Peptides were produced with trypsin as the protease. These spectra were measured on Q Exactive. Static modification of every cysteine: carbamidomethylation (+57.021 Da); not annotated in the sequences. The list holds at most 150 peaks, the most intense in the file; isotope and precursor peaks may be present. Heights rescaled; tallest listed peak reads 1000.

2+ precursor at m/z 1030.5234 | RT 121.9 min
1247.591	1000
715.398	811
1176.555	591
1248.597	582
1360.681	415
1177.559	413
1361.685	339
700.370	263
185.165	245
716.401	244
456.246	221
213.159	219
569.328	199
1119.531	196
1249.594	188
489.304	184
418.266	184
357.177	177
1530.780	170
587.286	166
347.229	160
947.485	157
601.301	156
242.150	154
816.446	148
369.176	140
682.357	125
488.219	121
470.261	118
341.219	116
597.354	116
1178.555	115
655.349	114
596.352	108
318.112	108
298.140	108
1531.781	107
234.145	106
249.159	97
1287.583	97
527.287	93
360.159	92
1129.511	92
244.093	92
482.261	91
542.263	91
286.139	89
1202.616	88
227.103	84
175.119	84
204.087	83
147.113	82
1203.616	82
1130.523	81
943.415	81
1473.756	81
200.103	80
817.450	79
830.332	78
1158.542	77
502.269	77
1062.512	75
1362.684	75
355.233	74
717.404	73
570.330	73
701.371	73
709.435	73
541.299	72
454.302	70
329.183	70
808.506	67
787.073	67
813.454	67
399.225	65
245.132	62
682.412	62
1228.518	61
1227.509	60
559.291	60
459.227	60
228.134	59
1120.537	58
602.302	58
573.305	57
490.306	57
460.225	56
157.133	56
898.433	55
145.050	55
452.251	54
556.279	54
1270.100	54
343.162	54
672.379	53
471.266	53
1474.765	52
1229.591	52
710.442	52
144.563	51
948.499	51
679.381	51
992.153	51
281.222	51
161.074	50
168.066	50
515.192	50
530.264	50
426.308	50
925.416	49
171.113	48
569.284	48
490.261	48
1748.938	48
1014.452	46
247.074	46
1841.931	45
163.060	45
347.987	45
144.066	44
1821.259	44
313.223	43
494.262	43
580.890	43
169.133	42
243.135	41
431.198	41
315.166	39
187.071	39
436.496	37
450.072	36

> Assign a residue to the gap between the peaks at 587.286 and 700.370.
The two peaks differ by 113.084; this matches leucine or isoleucine (L/I), residue mass 113.084.

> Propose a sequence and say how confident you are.
VLMDAGLIAGGDMTPEAALSK (99%)

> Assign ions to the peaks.
147.11 (y_1), 171.11 (internal GL), 185.17 (a_2), 187.07 (internal DA), 213.16 (b_2), 227.10 (internal PE), 234.15 (y_2), 242.15 (internal AGL), 244.09 (internal DAG), 245.13 (internal LM), 247.07 (internal MD), 298.14 (internal PEA), 318.11 (internal MDA), 347.23 (y_3), 355.23 (internal AGLI), 357.18 (internal DAGL), 360.16 (internal LMD), 369.18 (internal PEAA), 418.27 (y_4), 431.20 (internal LMDA), 459.23 (b_4), 482.26 (internal PEAAL), 489.30 (y_5), 490.31 (y_5 isotope), 502.27 (a_5), 530.26 (b_5), 559.29 (a_6), 587.29 (b_6), 672.38 (a_7), 682.36 (b_7-H2O), 700.37 (b_7), 701.37 (b_7 isotope), 715.40 (y_7), 716.40 (y_7 isotope), 717.40 (y_7 2nd isotope), 813.45 (b_8), 816.45 (y_8), 817.45 (y_8 isotope), 947.49 (y_9), 1062.51 (y_10), 1119.53 (y_11), 1120.54 (y_11 isotope), 1158.54 (y_12-H2O), 1176.56 (y_12), 1177.56 (y_12 isotope), 1178.56 (y_12 2nd isotope), 1229.59 (y_13-H2O), 1247.59 (y_13), 1248.60 (y_13 isotope), 1249.59 (y_13 2nd isotope), 1360.68 (y_14), 1361.69 (y_14 isotope), 1362.68 (y_14 2nd isotope), 1473.76 (y_15), 1474.77 (y_15 isotope), 1530.78 (y_16), 1531.78 (y_16 isotope)

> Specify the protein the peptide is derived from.
asparaginase (aspg, A0A8C4E4Y2), residues 378 to 398.

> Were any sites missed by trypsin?
The peptide contains none.

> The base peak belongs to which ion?
That's y_13 at m/z 1247.591, in other words the last 13 residues (AGGDMTPEAALSK), charge 1+.

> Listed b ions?
b2, b4, b5, b6, b7 and b8.